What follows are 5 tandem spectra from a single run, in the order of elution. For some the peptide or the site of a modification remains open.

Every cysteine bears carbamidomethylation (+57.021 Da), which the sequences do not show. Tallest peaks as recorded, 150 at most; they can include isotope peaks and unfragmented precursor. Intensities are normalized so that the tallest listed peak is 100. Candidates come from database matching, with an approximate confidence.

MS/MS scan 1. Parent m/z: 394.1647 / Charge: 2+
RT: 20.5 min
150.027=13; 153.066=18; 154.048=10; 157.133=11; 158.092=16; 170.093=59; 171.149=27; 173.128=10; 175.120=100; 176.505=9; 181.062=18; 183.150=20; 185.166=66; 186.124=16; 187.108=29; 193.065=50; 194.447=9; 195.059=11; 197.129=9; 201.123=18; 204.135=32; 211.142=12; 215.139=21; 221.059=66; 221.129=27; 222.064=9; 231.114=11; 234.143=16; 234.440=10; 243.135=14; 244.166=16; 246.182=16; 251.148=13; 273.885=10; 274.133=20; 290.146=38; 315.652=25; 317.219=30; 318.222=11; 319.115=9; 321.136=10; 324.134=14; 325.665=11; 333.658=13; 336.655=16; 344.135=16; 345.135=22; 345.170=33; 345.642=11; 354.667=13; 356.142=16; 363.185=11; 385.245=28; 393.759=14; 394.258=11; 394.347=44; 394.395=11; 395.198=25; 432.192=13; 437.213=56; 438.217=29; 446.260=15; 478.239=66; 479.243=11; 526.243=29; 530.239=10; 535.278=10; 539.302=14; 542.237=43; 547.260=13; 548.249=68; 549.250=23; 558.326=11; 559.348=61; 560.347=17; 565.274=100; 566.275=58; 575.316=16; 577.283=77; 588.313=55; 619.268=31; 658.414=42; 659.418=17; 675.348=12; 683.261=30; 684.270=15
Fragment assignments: no assignments
Likeliest peptide: not identified

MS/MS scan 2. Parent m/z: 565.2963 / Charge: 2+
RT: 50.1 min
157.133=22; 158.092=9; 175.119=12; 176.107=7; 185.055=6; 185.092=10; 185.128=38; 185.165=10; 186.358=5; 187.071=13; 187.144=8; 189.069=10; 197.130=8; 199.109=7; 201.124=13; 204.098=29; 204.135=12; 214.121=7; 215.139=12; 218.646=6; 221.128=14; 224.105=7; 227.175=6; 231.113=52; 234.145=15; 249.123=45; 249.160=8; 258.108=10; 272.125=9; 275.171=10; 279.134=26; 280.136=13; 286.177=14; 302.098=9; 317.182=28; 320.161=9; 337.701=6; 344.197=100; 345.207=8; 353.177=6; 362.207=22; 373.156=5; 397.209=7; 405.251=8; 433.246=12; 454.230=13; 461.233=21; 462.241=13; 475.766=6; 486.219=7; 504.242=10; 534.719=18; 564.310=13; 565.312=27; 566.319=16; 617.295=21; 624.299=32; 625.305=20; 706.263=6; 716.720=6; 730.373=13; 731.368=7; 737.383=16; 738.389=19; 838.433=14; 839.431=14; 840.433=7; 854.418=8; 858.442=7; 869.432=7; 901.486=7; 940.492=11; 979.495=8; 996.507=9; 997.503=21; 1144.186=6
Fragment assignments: no assignments
Likeliest peptide: unidentified
Some peaks fit a peptide that may have been co-isolated: MGTTLYGEAGK (2+), giving b2 189.069, y2 204.135, y3 275.171, y5 461.233, y6 624.299, y7 737.383, y8 838.433

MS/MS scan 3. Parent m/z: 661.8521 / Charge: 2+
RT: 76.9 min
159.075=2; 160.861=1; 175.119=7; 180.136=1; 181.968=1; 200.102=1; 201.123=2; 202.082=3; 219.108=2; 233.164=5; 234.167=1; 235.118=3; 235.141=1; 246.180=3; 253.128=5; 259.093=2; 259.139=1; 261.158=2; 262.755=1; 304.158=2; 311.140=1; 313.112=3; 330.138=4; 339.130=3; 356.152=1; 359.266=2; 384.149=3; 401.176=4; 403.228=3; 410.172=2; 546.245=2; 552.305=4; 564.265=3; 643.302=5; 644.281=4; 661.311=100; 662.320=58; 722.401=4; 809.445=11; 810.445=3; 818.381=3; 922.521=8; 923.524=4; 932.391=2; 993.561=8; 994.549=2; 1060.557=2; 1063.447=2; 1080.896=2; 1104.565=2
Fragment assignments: no assignments
Likeliest peptide: no confident match

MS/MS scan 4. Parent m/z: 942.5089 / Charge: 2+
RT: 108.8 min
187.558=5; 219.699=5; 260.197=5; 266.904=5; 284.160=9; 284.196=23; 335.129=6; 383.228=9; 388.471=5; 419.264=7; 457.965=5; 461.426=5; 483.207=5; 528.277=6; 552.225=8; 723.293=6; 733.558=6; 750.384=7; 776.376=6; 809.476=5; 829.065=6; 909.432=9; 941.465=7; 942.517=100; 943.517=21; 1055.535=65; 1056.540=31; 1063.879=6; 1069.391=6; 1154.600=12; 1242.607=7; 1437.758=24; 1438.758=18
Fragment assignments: no assignments
Likeliest peptide: none found

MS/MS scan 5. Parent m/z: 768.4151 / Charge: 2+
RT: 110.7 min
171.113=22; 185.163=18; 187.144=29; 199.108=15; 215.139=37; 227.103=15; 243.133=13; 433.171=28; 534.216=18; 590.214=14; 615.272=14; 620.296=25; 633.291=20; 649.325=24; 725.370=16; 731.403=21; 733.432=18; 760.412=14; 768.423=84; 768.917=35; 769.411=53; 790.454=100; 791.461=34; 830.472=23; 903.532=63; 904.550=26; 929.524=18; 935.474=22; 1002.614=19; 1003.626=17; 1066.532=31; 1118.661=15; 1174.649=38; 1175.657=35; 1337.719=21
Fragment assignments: no assignments
Likeliest peptide: no reliable match

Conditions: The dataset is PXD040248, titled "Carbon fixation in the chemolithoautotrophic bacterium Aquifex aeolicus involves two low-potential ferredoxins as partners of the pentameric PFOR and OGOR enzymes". Source organism: Aquifex aeolicus. Enzymatic digestion was performed using trypsin. Setup: Q Exactive, HCD.